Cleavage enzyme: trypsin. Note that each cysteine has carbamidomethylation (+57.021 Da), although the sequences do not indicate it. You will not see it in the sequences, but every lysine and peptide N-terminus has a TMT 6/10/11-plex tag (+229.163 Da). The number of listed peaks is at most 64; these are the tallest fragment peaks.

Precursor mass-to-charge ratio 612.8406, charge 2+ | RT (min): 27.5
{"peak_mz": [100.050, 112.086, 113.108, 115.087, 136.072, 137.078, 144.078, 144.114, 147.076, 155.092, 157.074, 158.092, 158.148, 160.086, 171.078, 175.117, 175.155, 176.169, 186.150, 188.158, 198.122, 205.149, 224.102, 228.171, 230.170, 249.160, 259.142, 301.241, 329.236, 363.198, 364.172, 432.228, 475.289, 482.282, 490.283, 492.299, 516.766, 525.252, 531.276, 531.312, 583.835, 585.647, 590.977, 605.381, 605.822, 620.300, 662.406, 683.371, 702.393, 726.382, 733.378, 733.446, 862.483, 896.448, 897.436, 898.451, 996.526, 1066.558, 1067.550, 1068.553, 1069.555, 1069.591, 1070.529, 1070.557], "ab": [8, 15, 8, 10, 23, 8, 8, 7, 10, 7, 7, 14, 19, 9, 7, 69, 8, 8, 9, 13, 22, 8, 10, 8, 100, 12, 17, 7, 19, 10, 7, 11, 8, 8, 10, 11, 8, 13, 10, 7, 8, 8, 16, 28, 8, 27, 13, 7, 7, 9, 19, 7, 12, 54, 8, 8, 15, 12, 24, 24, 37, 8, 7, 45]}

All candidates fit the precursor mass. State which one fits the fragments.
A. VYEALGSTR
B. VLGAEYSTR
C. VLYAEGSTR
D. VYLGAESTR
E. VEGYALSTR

D fits best.

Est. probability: 0.99
Interpreted peaks: imm(R-NH3) = 112.086, y1-NH3 = 158.092, y1 = 175.117, tag ion = 230.170, y2-NH3 = 259.142, a1 = 301.241, b1 = 329.236, y3 = 363.198, b2 = 492.299, b3 = 605.381, y6 = 620.300, b4 = 662.406, y7 = 733.378, b5 = 733.446, b6 = 862.483, y8 = 896.448